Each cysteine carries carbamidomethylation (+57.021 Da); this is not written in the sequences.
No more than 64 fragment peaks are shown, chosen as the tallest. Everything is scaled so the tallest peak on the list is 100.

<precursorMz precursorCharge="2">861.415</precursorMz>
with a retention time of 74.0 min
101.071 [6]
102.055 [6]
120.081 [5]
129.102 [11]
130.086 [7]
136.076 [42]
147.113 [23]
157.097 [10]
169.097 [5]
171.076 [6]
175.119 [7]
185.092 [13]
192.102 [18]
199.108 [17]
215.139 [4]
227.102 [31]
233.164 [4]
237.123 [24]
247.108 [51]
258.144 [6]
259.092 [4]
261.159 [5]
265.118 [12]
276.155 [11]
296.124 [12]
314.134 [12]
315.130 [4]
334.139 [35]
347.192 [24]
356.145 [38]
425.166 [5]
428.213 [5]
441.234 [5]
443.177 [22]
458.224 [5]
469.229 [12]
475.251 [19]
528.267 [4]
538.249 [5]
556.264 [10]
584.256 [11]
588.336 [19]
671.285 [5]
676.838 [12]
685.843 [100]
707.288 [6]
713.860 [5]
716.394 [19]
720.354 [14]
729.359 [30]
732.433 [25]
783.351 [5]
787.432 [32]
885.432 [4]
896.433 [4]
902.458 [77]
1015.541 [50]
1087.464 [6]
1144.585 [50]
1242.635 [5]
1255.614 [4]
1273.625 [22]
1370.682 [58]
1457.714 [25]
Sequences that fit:
1. YTSPEEIDAQLQAEK | 0.99
Mods: none | Chemical formula: C74H116N18O29 | Theoretical neutral mass: 1720.8156 Da | Matched intensity: 88% | Organism: Homo sapiens | Order taken from the database: Y1-T2
Fragment assignments: 685.843 [y(12)++] | 902.458 [y(8)] | 1370.682 [y(12)] | 247.108 [b(2)-H2O] | 1015.541 [y(9)] | 1144.585 [y(10)] | 136.076 [imm. Y] | 356.145 [internal-PEE] | 334.139 [b(3)-H2O] | 787.432 [y(7)] | 227.102 [internal-PE] | 729.359 [y(13)++] | 1457.714 [y(13)] | 347.192 [y(3)] | 237.123 [a(2)] | 147.113 [y(1)] | 443.177 [internal-SPEE] | 1273.625 [y(11)] | 475.251 [y(4)] | 716.394 [y(6)] | 588.336 [y(5)] | 199.108 [internal-PE-CO] | 720.354 [y(13)-H2O++] | 185.092 [internal-SP] | 676.838 [y(12)-H2O++] | 265.118 [b(2)] | 314.134 [internal-SPE] | 296.124 [internal-SPE-H2O] | 469.229 [internal-PEEI] | 584.256 [internal-PEEID] | 129.102 [y(1)-H2O] | 276.155 [y(2)] | 157.097 [internal-SP-CO] | 130.086 [y(1)-NH3] | 707.288 [b(6)] | 102.055 [imm. E] | 258.144 [y(2)-H2O] | 101.071 [imm. Q] | 428.213 [internal-IDAQ] | 458.224 [y(4)-NH3] | 315.130 [internal-DAQ] | 885.432 [y(8)-NH3] | 259.092 [internal-EE] | 1255.614 [y(11)-H2O]

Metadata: The sample comes from Homo sapiens. Sample details: material: saliva; clinical group: healthy; fraction: 8. Precursor fragmentation: HCD.